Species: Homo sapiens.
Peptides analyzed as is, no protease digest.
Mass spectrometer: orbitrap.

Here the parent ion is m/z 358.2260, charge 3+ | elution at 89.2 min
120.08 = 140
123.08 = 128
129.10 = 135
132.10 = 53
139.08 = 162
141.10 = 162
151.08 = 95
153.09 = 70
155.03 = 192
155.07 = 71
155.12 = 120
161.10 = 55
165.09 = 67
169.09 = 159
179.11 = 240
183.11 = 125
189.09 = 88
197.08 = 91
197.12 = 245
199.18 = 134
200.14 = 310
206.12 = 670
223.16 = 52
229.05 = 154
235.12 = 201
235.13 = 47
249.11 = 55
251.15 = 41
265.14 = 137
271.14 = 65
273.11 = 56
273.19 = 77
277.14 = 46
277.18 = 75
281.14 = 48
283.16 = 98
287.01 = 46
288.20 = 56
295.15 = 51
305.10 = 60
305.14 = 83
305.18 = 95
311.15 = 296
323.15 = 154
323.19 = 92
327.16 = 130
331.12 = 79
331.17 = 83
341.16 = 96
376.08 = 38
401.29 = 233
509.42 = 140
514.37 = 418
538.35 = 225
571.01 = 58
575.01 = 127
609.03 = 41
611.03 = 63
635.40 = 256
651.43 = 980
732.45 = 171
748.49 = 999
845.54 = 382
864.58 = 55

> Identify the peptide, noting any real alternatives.
NLPPHIIRL
Estimated confidence: 0.99

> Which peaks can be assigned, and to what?
132.10 is y1, 200.14 is a2, 288.20 is y2, 401.29 is y3, 514.37 is y4, 651.43 is y5, 748.49 is y6, 845.54 is y7

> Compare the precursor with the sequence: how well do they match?
The m/z calculates to 358.2257, so the error is +0.8 ppm.

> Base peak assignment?
Peak at m/z 748.49, assigned y6: the last 6 residues (PHIIRL), charge 1+.

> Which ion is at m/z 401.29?
Assignment for m/z 401.29: y3, i.e. the last 3 residues (IRL), charge 1+.